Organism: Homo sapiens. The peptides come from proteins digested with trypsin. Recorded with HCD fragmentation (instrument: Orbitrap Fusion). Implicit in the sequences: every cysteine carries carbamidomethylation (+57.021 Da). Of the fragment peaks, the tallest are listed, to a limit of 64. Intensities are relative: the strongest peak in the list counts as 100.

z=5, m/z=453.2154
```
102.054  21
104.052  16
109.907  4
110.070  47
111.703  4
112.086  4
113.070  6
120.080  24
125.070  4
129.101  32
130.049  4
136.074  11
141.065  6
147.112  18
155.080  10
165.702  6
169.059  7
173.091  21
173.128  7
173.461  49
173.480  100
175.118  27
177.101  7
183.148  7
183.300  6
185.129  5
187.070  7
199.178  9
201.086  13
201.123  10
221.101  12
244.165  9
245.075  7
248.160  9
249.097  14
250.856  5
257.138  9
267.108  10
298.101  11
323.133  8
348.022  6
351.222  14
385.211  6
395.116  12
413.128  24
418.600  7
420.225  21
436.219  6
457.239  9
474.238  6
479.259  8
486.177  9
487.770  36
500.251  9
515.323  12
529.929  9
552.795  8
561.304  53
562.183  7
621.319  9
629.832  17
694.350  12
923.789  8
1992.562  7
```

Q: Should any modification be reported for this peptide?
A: No, nothing to report.

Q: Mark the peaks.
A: 102.05 (a1), 104.05 (imm(M)), 110.07 (imm(H)), 112.09 (imm(R-NH3)), 120.08 (imm(F)), 169.06 (b2-H2O), 173.09 (int. AE-CO), 175.12 (y1), 185.13 (int. IA), 187.07 (b2), 201.09 (int. AE), 245.08 (int. ED), 249.10 (int. EH-H2O), 267.11 (int. EH), 298.10 (b3-H2O), 351.22 (y5²⁺), 413.13 (b4-H2O), 420.23 (y10³⁺), 479.26 (y8-NH3²⁺), 487.77 (y8²⁺), 529.93 (y13³⁺), 552.80 (y9-NH3²⁺), 561.30 (y9²⁺), 562.18 (b5), 621.32 (y10-NH3²⁺), 629.83 (y10²⁺), 694.35 (y11²⁺)

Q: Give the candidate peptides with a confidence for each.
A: EGEDMIAEEHFGSEKIRER, 99%

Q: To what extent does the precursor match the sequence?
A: Expected m/z 453.2149; deviation +1.0 ppm.